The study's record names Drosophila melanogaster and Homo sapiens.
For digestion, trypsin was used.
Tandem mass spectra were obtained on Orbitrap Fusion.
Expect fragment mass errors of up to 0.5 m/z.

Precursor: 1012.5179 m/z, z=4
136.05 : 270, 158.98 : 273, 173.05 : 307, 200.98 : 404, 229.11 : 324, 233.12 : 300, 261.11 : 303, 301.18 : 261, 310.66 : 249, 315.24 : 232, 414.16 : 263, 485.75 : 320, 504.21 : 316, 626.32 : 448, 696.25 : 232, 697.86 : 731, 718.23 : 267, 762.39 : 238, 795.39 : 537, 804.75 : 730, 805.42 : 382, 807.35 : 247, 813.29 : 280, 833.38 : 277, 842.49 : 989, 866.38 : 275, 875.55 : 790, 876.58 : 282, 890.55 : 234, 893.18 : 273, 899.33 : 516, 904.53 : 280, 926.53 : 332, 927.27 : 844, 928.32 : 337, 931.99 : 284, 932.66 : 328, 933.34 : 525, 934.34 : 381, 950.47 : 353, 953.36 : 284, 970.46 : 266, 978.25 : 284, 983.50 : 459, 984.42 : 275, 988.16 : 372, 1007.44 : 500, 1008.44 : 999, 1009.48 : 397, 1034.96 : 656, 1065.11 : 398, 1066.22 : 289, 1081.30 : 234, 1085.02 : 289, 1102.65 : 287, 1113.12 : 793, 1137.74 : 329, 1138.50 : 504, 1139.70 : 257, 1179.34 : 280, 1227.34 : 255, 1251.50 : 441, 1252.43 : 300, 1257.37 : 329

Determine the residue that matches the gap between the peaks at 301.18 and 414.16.
Subtraction gives 112.98, which matches the residue mass of leucine or isoleucine (L/I) (113.08).

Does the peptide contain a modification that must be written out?
The answer is no.

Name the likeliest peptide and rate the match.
{"VSGGLVDDDHRPFLDENVPVLHLVATPFPDVWHTPR": "99%"}

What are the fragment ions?
696.25 [y(5)], 795.39 [y(6)], 1007.44 [y(8)], 504.21 [y(8)^2], 1251.50 [y(10)], 626.32 [y(10)^2], 301.18 [b(4)], 414.16 [b(5)], 983.50 [b(18)^2], 1081.30 [b(20)^2], 1138.50 [b(21)^2], 804.75 [b(22)^3], 842.49 [b(23)^3], 875.55 [b(24)^3], 899.33 [b(25)^3], 1085.02 [b(30)^3], 158.98 [Imm-W], 1252.43 [y(10) M+1]

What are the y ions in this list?
y5, y6, y8 and y10.

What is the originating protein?
Glutaminyl-peptide cyclotransferase (QC, Q9VRQ9, Drosophila melanogaster), residues 265 to 300.

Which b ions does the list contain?
b4, b5, b18, b20, b21, b22, b23, b24, b25 and b30.